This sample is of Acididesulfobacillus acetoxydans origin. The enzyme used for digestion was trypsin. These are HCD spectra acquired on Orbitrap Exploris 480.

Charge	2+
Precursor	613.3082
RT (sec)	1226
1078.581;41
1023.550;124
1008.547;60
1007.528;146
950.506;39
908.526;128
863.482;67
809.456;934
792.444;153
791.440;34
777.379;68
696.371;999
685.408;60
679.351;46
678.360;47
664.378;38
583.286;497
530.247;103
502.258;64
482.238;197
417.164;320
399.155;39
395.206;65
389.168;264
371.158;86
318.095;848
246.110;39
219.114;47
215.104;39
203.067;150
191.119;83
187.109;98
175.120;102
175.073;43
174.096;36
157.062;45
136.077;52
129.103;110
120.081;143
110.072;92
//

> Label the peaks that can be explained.
175.120 = y1+; 395.206 = y3+; 482.238 = y4+; 583.286 = y5+; 696.371 = y6+; 809.456 = y7+; 908.526 = y8+; 1023.550 = y9+; 203.067 = b2+; 318.095 = b3+; 417.164 = b4+; 530.247 = b5+; 678.360 = y6-H2O+; 679.351 = y6-NH3+; 791.440 = y7-H2O+; 399.155 = b4-H2O+; 175.073 = a2+; 389.168 = a4+; 187.109 = internal DV-CO; 215.104 = internal DV; 246.110 = internal TSG; 136.077 = immonium Y

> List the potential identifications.
SDDVILTSGYR (99%)
Apparently also in the isolation window: FAGSAGAQVYVR/2 at m/z 613.33, with 219.114 = b2+; 664.378 = y5+; 792.444 = y7+; 863.482 = y8+; 950.506 = y9+; 1007.528 = y10+